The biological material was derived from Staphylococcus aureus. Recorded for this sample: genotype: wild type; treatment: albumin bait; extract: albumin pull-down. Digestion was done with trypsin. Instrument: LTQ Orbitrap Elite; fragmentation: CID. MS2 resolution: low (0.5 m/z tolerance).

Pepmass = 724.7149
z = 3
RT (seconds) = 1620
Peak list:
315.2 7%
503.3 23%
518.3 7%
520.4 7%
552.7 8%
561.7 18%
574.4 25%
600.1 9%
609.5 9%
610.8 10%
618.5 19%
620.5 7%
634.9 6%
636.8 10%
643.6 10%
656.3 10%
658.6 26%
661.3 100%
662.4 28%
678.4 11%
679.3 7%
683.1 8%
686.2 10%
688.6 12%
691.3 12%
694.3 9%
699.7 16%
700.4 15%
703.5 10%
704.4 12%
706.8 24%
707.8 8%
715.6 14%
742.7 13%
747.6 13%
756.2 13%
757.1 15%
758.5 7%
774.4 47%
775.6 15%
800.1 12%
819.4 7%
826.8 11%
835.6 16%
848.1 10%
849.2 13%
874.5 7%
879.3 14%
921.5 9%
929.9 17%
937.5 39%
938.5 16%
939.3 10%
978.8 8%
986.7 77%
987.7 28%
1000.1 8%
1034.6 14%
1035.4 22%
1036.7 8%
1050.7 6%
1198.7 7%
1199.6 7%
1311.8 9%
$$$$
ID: TVNYSKGEKDIYISASQIR (prob. 99%)
PTMs: none; Elemental formula: C95H154N26O32; Monoisotopic mass: 2171.1222 Da; Cleavages seen: 9 of 18
Peak assignments:
- 661.3: y6
- 986.7: y17 2+
- 774.4: y7
- 937.5: y8
- 662.4: y6 13C
- 574.4: y5
- 503.3: y4
- 618.5: b11 2+
- 561.7: b10 2+
- 929.9: y16 2+
- 835.6: b15 2+
- 938.5: y8 13C
- 775.6: y7 13C
- 879.3: b8 or b16 2+
- 800.1: b14 2+
- 848.1: y15 2+
- 552.7: b10-H2O 2+
- 315.2: b3
- 1050.7: y9